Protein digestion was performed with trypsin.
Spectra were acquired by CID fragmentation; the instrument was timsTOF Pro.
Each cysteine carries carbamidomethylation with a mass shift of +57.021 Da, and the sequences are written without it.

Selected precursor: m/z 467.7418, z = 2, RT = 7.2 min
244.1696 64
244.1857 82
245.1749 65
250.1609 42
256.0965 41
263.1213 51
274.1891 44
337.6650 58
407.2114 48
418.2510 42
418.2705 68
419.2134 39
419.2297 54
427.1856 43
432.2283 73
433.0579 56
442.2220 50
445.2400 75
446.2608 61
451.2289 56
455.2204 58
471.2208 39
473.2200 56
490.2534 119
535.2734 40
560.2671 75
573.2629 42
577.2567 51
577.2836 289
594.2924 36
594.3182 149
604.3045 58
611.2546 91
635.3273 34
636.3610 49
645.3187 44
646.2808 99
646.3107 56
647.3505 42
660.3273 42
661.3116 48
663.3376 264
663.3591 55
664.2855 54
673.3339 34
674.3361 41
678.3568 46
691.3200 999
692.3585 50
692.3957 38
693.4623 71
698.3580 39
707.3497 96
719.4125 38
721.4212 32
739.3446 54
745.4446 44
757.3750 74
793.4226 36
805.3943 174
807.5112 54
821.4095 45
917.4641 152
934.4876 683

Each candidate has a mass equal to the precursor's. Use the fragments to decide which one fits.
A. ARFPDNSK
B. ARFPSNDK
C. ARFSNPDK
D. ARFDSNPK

Result: D, ARFDSNPK. Ion types: b and y; matched: 3 for A, 4 for B, 4 for C and 7 for D.

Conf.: 99%
Fragment ions:
244.17 → y2
432.23 → y7++
445.24 → y4
473.22 → b4-NH3
490.25 → b4
560.27 → y5
577.28 → b5
691.32 → b6
707.35 → y6
934.49 → prec